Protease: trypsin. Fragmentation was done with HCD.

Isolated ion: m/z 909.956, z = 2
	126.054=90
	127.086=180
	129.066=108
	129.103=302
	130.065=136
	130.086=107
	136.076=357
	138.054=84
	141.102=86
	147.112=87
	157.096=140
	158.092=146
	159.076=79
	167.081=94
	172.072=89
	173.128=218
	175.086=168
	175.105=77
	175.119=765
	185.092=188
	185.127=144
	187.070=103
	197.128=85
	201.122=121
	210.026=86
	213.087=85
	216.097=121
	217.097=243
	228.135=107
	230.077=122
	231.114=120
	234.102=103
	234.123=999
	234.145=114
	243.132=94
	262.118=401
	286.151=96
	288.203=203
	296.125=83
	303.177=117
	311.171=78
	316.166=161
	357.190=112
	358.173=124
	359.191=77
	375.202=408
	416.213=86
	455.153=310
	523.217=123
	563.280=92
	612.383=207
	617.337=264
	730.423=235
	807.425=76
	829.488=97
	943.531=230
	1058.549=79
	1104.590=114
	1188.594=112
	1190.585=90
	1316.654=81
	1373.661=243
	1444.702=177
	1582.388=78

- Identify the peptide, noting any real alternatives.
  NFLAGEEDNVISQVQR
Estimated probability: 99%

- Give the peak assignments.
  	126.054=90 [?]
	127.086=180 [?]
	129.066=108 [int AG]
	129.103=302 [?]
	130.065=136 [?]
	130.086=107 [?]
	136.076=357 [?]
	138.054=84 [?]
	141.102=86 [?]
	147.112=87 [?]
	157.096=140 [?]
	158.092=146 [y1-NH3]
	159.076=79 [int GE-CO]
	167.081=94 [?]
	172.072=89 [?]
	173.128=218 [int IS-CO]
	175.086=168 [?]
	175.105=77 [?]
	175.119=765 [y1]
	185.092=188 [?]
	185.127=144 [int LA]
	187.070=103 [int GE]
	197.128=85 [?]
	201.122=121 [int IS]
	210.026=86 [?]
	213.087=85 [?]
	216.097=121 [int SQ]
	217.097=243 [?]
	228.135=107 [int QV]
	230.077=122 [int DN]
	231.114=120 [?]
	234.102=103 [?]
	234.123=999 [a2]
	234.145=114 [?]
	243.132=94 [?]
	262.118=401 [b2]
	286.151=96 [y2-NH3]
	288.203=203 [?]
	296.125=83 [?]
	303.177=117 [y2]
	311.171=78 [?]
	316.166=161 [?]
	357.190=112 [b3-H2O]
	358.173=124 [b3-NH3]
	359.191=77 [?]
	375.202=408 [b3]
	416.213=86 [?]
	455.153=310 [?]
	523.217=123 [?]
	563.280=92 [?]
	612.383=207 [?]
	617.337=264 [y5]
	730.423=235 [y6]
	807.425=76 [?]
	829.488=97 [y7]
	943.531=230 [y8]
	1058.549=79 [y9]
	1104.590=114 [?]
	1188.594=112 [?]
	1190.585=90 [?]
	1316.654=81 [y11]
	1373.661=243 [y12]
	1444.702=177 [y13]
	1582.388=78 [?]

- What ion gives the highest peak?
  You are looking at a2 at m/z 234.123, which corresponds to the first 2 residues (NF), charge 1+, minus CO.